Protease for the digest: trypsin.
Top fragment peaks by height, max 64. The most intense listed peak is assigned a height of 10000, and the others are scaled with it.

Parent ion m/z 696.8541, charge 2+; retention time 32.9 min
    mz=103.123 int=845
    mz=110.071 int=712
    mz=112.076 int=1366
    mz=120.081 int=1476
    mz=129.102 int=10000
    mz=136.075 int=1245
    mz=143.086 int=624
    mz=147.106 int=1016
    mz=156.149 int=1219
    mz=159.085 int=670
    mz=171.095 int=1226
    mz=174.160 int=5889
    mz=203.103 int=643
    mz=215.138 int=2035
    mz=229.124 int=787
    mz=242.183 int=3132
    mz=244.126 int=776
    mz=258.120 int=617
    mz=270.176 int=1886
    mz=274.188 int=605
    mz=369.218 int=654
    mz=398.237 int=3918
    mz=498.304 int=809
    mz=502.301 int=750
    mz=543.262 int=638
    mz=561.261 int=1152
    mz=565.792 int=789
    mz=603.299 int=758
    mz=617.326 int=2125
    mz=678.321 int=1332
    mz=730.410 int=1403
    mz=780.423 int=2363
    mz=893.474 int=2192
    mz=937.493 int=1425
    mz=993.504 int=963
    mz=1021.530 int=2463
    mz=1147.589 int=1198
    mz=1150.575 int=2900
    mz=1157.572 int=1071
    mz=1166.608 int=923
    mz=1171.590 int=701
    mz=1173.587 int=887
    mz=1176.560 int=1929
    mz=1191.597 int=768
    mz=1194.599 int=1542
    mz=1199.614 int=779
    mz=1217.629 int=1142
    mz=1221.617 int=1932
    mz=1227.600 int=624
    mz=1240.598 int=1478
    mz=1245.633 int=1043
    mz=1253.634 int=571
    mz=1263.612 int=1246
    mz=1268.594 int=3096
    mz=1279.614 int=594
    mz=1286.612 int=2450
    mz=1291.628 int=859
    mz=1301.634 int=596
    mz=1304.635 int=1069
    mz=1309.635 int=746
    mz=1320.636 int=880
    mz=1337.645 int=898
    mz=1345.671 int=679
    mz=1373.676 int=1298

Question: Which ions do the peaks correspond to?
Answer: y2 = 274.188; y4 = 502.301; y5 = 617.326; y6 = 730.410; y7 = 893.474; y9 = 1021.530; y10 = 1150.575; y11 = 1279.614; a2 = 215.138; Y immonium = 136.075

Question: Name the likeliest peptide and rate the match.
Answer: IEEGAYIDVEVR
Probability: 99%
Runners-up: -